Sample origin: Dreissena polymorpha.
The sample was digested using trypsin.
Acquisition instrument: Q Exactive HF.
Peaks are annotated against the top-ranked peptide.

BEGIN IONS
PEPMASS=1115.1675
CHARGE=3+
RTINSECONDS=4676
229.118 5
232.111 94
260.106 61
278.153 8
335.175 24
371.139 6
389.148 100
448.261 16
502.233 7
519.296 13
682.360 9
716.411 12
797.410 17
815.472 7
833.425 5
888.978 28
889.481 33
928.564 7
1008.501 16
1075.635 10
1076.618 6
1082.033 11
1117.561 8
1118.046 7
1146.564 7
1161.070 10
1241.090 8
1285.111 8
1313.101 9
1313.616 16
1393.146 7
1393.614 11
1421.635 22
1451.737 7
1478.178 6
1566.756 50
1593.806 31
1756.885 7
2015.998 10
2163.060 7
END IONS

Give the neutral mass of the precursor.
The calculation (m/z − 1.00728) × 3 returns 3342.481 Da.

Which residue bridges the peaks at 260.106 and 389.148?
The peaks are 129.042 apart, matching glutamate (E) with residue mass 129.043.

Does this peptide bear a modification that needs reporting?
Yes, namely carbamidomethylation on C1, carbamidomethylation on C6 and carbamidomethylation on C9.

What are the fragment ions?
  278.153 y2 +MK
  335.175 y3 +G
  448.261 y4 +L
  519.296 y5 +A
  682.360 y6 +Y
  1593.806 y14
  797.410 y14²⁺
  1756.885 y15 +Y
  2015.998 y18 +GTT
  1008.501 y18²⁺
  2163.060 y19 +F
  1082.033 y19²⁺
  1117.561 y20²⁺ +A
  1161.070 y21²⁺ +S
  1241.090 y22²⁺ +C[Carbamidomethyl]
  1313.101 y24²⁺ +GS
  1421.635 y26²⁺ +GC[Carbamidomethyl]
  1478.178 y27²⁺ +I
  260.106 b2 +C[Carbamidomethyl]V
  389.148 b3 +E
  502.233 b4 +I
  371.139 b3-H2O
  232.111 a2
  229.118 int. VE

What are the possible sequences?
C[Carbamidomethyl]VEIGC[Carbamidomethyl]GSC[Carbamidomethyl]SAFGTTYPGERPFEVYALGMK
Conf.: 0.99

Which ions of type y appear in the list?
y2, y3, y4, y5, y6, y14, y15, y18, y19, y20, y21, y22, y24, y26 and y27.

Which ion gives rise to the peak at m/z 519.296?
The peak at m/z 519.296 is y5: the last 5 residues (ALGMK), charge 1+.

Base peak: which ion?
You are looking at b3 at m/z 389.148, which corresponds to the first 3 residues (CVE), charge 1+.

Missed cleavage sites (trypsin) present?
No, none.